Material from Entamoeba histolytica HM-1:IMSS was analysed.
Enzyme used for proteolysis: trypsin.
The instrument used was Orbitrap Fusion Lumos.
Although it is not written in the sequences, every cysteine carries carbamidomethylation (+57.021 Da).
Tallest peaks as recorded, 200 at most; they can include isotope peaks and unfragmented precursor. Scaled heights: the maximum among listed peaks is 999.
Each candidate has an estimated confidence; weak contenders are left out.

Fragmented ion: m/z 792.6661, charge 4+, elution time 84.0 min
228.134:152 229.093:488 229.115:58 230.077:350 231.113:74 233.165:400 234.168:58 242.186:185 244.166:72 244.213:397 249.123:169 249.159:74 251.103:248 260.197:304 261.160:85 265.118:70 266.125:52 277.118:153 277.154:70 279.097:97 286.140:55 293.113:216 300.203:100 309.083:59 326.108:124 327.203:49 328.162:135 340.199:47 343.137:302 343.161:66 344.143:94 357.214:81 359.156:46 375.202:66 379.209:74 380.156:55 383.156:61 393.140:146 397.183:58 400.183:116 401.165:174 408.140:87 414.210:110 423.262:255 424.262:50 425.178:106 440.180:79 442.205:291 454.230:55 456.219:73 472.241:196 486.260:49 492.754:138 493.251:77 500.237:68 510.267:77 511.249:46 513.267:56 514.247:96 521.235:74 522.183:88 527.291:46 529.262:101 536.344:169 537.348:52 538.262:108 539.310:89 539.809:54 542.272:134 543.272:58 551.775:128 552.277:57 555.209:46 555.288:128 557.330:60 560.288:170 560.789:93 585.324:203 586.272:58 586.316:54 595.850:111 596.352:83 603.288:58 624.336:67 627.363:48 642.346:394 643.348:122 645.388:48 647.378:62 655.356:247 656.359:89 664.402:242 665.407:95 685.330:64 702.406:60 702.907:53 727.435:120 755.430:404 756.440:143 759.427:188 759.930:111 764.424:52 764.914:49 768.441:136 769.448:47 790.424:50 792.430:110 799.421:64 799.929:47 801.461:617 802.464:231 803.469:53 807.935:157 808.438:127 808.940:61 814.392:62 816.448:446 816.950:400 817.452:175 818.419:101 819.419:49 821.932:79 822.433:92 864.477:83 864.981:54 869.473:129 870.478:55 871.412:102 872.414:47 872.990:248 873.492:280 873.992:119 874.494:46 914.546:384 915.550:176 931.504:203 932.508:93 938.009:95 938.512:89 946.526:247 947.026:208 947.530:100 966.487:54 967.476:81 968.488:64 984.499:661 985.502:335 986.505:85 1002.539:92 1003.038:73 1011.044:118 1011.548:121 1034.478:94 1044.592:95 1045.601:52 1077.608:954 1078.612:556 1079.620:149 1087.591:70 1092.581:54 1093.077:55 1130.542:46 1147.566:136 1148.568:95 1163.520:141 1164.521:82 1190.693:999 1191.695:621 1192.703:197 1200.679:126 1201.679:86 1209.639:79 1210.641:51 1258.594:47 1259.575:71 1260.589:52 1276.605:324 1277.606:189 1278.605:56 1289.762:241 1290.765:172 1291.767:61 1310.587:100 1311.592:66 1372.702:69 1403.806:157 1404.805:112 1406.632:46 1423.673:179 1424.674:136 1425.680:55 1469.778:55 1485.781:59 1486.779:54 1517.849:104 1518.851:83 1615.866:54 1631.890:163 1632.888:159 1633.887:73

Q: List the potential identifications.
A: {"LKDDLGINDYEFINNNVIYLHQLYLK": "99%"}

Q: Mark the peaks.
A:
- y2, 260.197
- y3, 423.262
- y4, 536.344
- y5, 664.402
- y6, 801.461
- y7, 914.546
- y8, 1077.608
- y8 2+, 539.310
- y9, 1190.693
- y9 2+, 595.850
- y10, 1289.762
- y10 2+, 645.388
- y11, 1403.806
- y11 2+, 702.406
- y12, 1517.849
- y12 2+, 759.427
- y13, 1631.890
- y13 2+, 816.448
- y14 2+, 872.990
- y15 2+, 946.526
- y16 2+, 1011.044
- y17 2+, 1092.581
- b2, 242.186
- b3, 357.214
- b4, 472.241
- b5, 585.324
- b6, 642.346
- b7, 755.430
- b8, 869.473
- b9, 984.499
- b9 2+, 492.754
- b10, 1147.566
- b11, 1276.605
- b12, 1423.673
- y5-NH3, 647.378
- y13-NH3 2+, 807.935
- y14-NH3 2+, 864.477
- y15-NH3 2+, 938.009
- y16-NH3 2+, 1002.539
- b4-H2O, 454.230
- b6-H2O, 624.336
- b9-H2O, 966.487
- b9-NH3, 967.476
- b10-NH3, 1130.542
- b11-H2O, 1258.594
- b11-NH3, 1259.575
- a5, 557.330
- a7, 727.435
- int IN, 228.134
- int NN, 229.093
- int ND, 230.077
- int FI-CO, 233.165
- int EF-CO, 249.123
- int IY-CO, 249.159
- int DY-CO, 251.103
- int FI, 261.160
- int YE-CO, 265.118
- int HQ, 266.125
- int EF, 277.118
- int IY, 277.154
- int DY, 279.097
- int DLG, 286.140
- int YE, 293.113
- int NVI, 327.203
- int NNV, 328.162
- int NNN, 343.137
- int IND, 343.161
- int DDL, 344.143
- int KDD, 359.156
- int FIN, 375.202
- int LHQ, 379.209
- int NDY, 393.140
- int GIND, 400.183
- int DDLG, 401.165
- int DYE, 408.140
- int YEF, 440.180
- int NNNV, 442.205
- int INNN, 456.219
- int NDYE, 522.183
- int YLHQ, 542.272
- int DYEF, 555.209
- int FI-CO isotope, 234.168
- y3 isotope, 424.262
- b9 2+ isotope, 493.251
- y4 isotope, 537.348
- y8 2+ isotope, 539.809
- int YLHQ isotope, 543.272
- y9 2+ isotope, 596.352
- b6 isotope, 643.348
- y5 isotope, 665.407
- y11 2+ isotope, 702.907
- b7 isotope, 756.440
- y12 2+ isotope, 759.930
- y6 isotope, 802.464
- y6 2nd isotope, 803.469
- y13-NH3 2+ isotope, 808.438
- y13-NH3 2+ 2nd isotope, 808.940
- y13 2+ isotope, 816.950
- y13 2+ 2nd isotope, 817.452
- y14-NH3 2+ isotope, 864.981
- b8 isotope, 870.478
- y14 2+ isotope, 873.492
- y14 2+ 2nd isotope, 873.992
- y14 2+ 3rd isotope, 874.494
- y7 isotope, 915.550
- y15-NH3 2+ isotope, 938.512
- y15 2+ isotope, 947.026
- y15 2+ 2nd isotope, 947.530
- b9-NH3 isotope, 968.488
- b9 isotope, 985.502
- b9 2nd isotope, 986.505
- y16-NH3 2+ isotope, 1003.038
- y16 2+ isotope, 1011.548
- y8 isotope, 1078.612
- y8 2nd isotope, 1079.620
- y17 2+ isotope, 1093.077
- b10 isotope, 1148.568
- y9 isotope, 1191.695
- y9 2nd isotope, 1192.703
- b11-NH3 isotope, 1260.589
- b11 isotope, 1277.606
- b11 2nd isotope, 1278.605
- y10 isotope, 1290.765
- y10 2nd isotope, 1291.767
- y11 isotope, 1404.805
- b12 isotope, 1424.674
- b12 2nd isotope, 1425.680
- y12 isotope, 1518.851
- y13 isotope, 1632.888
- y13 2nd isotope, 1633.887

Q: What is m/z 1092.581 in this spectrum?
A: m/z 1092.581 = y17 2+; the last 17 residues (YEFINNNVIYLHQLYLK), charge 2+.

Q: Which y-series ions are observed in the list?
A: y2, y3, y4, y5, y6, y7, y8, y9, y10, y11, y12, y13, y14, y15, y16 and y17.